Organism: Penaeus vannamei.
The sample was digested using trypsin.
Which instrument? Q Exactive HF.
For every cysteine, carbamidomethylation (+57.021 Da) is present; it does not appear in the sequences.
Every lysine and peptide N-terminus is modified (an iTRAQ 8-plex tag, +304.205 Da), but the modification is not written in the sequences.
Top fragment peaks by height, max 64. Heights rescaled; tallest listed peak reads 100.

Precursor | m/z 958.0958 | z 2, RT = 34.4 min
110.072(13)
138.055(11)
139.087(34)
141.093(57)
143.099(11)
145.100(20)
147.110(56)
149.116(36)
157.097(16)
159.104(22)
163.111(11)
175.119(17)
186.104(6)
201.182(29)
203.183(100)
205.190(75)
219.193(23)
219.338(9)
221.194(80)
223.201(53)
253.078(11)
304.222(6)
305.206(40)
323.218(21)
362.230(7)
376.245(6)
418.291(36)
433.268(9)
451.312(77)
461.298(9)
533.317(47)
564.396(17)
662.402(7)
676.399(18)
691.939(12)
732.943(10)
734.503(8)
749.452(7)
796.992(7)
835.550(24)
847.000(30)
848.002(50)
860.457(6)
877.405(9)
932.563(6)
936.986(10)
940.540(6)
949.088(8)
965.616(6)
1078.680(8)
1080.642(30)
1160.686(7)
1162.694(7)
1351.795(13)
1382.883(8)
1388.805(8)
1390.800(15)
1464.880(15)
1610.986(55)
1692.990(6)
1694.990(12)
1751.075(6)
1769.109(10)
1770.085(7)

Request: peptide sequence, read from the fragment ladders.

Precursor m/z 958.0958 at 2+ works out to 1914.177 Da neutral mass.

y ladder, read from the C-terminal end, beginning with water plus a proton (19.018):
y1 451.312: +432.294 = K(+304.21)
y2 564.396: +113.084 = L/I
y4 734.503: +170.107 = maybe A + V, or G + L/I; order not shown
y5 835.550: +101.047 = T
y7 1382.883: +547.333 = maybe D + K(+304.21); order not shown
Whole peptide (MH+) minus the last y ion: 532.30 = maybe D + L/I, or E + V, or M + P, or N + N, after taking off the terminal +304.21; order not shown

For the b series, read from the N-terminus and start from a proton (1.007):
b1 418.291: +417.284 = L/I with the terminal +304.21
b2 533.317: +115.026 = D
b3 965.616: +432.299 = K(+304.21)
b4 1080.642: +115.026 = D
b 1351.795: +271.153 = a gap that this step does not resolve
b 1464.880: +113.085 = L/I
Step from the final b ion to the whole peptide (MH+ - H2O): 432.29 = K(+304.21)

Together the steps give LDKDT<gap 170.107>LK, with each open stretch written as its mass. I and L are not distinguished.

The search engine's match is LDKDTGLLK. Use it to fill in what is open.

170.107: GL, 170.106 by calculation
Peptide mass: 1914.192 Da (calculated).

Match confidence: very strong, 99%
Explained peaks: y1 = 451.31, y2 = 564.40, y4 = 734.50, y5 = 835.55, y7 = 1382.88, y7++ = 691.94, y8++ = 749.45, b1 = 418.29, b2 = 533.32, b3 = 965.62, b4 = 1080.64, b7 = 1351.80, b7++ = 676.40, b8 = 1464.88, b8++ = 732.94, y6-H2O = 932.56, precursor-H2O++ = 949.09